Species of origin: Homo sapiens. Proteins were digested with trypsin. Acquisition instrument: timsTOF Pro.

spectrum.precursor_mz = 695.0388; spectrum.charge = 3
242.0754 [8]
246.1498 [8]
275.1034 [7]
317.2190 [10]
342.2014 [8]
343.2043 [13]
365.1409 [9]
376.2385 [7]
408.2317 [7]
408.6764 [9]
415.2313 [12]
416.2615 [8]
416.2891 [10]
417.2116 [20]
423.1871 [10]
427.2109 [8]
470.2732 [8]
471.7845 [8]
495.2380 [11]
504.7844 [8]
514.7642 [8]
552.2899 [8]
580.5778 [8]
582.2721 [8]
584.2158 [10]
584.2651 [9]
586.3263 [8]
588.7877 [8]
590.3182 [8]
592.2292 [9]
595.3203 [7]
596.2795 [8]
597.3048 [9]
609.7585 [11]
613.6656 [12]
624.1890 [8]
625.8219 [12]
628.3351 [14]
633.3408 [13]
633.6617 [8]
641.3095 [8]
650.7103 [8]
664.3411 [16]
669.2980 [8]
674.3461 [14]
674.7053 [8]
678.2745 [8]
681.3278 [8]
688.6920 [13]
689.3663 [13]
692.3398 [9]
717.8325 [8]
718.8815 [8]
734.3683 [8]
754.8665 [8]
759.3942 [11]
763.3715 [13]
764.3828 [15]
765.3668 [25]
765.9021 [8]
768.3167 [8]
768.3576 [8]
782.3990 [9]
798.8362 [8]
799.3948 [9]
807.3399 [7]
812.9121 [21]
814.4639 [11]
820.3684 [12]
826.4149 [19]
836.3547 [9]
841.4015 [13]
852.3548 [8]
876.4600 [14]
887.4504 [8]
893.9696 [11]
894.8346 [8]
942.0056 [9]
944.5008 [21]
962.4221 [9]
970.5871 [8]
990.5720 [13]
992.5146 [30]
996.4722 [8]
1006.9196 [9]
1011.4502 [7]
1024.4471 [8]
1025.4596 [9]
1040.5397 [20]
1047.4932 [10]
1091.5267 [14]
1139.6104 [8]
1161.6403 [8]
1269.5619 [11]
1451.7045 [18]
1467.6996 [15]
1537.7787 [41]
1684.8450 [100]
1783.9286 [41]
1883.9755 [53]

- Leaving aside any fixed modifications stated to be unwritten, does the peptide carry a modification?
  Nope.

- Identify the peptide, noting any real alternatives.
  VTVVFSTVFKDDDDVVIGK 99%

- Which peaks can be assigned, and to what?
  317.22 is y3 +IGK, 416.29 is y4 +V, 552.29 is y10²⁺, 625.82 is y11²⁺ +F, 1537.78 is y14 +STV, 1684.85 is y15 +F, 1783.93 is y16 +V, 942.01 is y17²⁺ +V, 628.34 is y17³⁺, 992.51 is y18²⁺ +T, 689.37 is prec-NH3³⁺